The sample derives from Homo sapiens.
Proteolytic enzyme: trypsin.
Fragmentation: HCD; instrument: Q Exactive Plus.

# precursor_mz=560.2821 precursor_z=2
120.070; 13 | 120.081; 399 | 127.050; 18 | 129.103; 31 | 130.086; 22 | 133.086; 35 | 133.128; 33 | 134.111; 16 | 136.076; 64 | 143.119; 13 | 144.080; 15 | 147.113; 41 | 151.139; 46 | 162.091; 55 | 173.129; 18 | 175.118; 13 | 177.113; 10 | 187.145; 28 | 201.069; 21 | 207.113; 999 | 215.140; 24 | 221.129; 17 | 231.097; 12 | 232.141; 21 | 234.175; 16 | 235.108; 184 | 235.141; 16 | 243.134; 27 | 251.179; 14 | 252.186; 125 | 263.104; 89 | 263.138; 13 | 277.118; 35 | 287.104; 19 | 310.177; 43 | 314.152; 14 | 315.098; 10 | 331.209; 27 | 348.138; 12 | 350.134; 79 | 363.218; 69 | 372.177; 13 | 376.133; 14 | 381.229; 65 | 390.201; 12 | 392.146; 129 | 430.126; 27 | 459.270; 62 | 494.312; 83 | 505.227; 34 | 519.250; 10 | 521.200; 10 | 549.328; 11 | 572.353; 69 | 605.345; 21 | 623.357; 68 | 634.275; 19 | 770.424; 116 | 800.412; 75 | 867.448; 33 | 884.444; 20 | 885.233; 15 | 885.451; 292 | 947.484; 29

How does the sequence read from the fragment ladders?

Precursor neutral mass is 1118.550 Da (m/z 560.2821, charge state 2+).

From the C-terminus, the y series, with water plus one proton (19.018) as its origin:
y1 151.139: +132.121 = K(+4.03)
y2 252.186: +101.047 = T
y3 381.229: +129.043 = E
y4 494.312: +113.083 = L/I
y5 623.357: +129.045 = E
y6 770.424: +147.067 = F
y7 885.451: +115.027 = D
Delta (MH+ - last y): 234.11 = possibly A + Y, or F + S, or H + P (order not shown)

For the b series, read from the N-terminus and start from a proton (1.007):
b2 235.108: +234.101 = possibly A + Y, or F + S, or H + P (order not shown)
b3 350.134: +115.026 = D

The steps fix [234.101]DFELETK(+4.03), where a mass stands for residues that they leave open. L stands for leucine or isoleucine, which have the same mass.

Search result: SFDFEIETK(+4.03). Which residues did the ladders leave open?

234.101 = SF (calculated 234.100)
The peptide's calculated mass is 1118.543 Da.

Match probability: 99%
Fragment annotation: 151.139 y1; 252.186 y2; 381.229 y3; 494.312 y4; 623.357 y5; 770.424 y6; 885.451 y7; 235.108 b2; 350.134 b3; 133.128 y1-H2O; 134.111 y1-NH3; 234.175 y2-H2O; 363.218 y3-H2O; 605.345 y5-H2O; 867.448 y7-H2O; 207.113 a2; 215.140 int EI-CO; 231.097 int ET; 243.134 int EI; 263.104 int FD; 277.118 int FE; 372.177 int EIE; 390.201 int FEI; 392.146 int DFE; 505.227 int DFEI; 519.250 int FEIE; 120.081 immonium F